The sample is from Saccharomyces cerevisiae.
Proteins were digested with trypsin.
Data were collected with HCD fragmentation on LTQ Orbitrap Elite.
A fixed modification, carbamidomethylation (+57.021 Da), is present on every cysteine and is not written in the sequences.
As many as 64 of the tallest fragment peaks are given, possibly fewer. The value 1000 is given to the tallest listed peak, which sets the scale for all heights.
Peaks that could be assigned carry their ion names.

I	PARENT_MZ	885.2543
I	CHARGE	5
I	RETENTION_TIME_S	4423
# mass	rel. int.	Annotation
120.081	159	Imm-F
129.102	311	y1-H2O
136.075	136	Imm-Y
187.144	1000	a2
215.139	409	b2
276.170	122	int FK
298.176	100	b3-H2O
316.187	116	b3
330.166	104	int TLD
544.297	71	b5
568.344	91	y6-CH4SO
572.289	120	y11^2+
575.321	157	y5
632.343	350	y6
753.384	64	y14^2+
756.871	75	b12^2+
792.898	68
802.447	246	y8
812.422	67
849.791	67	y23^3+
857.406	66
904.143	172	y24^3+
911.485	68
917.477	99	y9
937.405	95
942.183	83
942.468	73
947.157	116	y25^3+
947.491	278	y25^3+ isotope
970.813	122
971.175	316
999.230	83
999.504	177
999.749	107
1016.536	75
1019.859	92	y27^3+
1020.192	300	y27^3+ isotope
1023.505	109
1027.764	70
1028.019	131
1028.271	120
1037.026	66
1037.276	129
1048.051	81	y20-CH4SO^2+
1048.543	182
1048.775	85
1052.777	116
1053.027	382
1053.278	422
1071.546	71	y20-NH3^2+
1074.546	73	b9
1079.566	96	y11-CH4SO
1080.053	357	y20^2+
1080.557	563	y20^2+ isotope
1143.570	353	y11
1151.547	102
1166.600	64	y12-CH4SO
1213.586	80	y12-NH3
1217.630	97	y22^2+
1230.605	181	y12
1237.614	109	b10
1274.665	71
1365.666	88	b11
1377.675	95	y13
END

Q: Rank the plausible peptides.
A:
- TLTLDLKECYQFAEYLFKPQLISDKFSPEDGLGPLM(+15.99)AK	99%

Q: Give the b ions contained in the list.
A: b2, b3, b5, b9, b10, b11 and b12.

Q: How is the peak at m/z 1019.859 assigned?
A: Identity of m/z 1019.859: y27^3+ - the last 27 residues (FAEYLFKPQLISDKFSPEDGLGPLMAK), charge 3+.

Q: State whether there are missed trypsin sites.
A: 2 left uncut: after K7 and K25.

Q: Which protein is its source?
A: Actin-related protein 7 (ARP7, Q12406), residues 298 to 335.